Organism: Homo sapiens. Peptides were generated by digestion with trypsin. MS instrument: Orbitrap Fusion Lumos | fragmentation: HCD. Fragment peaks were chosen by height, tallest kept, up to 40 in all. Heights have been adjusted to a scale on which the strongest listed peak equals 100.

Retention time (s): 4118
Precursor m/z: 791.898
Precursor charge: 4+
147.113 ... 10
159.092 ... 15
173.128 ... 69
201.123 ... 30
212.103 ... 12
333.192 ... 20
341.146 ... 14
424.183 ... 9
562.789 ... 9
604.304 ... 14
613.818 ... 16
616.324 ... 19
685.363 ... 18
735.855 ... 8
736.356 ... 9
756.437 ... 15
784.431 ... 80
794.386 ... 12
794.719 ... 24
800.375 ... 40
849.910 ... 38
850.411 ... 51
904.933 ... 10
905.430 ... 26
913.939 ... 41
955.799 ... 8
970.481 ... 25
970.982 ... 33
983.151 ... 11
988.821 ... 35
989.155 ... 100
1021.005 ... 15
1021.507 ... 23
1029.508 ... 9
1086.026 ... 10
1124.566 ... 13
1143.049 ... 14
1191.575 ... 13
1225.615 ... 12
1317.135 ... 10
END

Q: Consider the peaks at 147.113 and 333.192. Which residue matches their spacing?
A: For a gap of 186.079, the match is tryptophan (W), with residue mass 186.079.

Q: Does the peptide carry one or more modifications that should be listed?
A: No modification to report.

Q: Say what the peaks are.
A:
  147.113 y1
  159.092 immonium W
  173.128 a2
  201.123 b2
  212.103 internal PN
  333.192 y2
  341.146 internal PNE
  562.789 b10++
  604.304 b11-H2O++
  613.818 y9++
  616.324 y4
  685.363 b6
  735.855 y11++
  736.356 y11++ isotope
  756.437 a7
  784.431 b7
  794.386 y19+++
  794.719 y19+++ isotope
  800.375 y12++
  849.910 y13++
  850.411 y13++ isotope
  904.933 y14-H2O++
  905.430 y14-NH3++
  913.939 y14++
  955.799 y23+++
  970.481 y15++
  970.982 y15++ isotope
  988.821 y24+++
  989.155 y24+++ isotope
  1021.005 y16++
  1021.507 y16++ isotope
  1124.566 b10
  1225.615 b11

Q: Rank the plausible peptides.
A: TVVNRDVPNETLQVEEDDRPELPWWK
Assignment confidence: firm, 99%
Next best: none

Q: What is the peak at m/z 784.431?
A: Peak at m/z 784.431, assigned b7: the first 7 residues (TVVNRDV), charge 1+.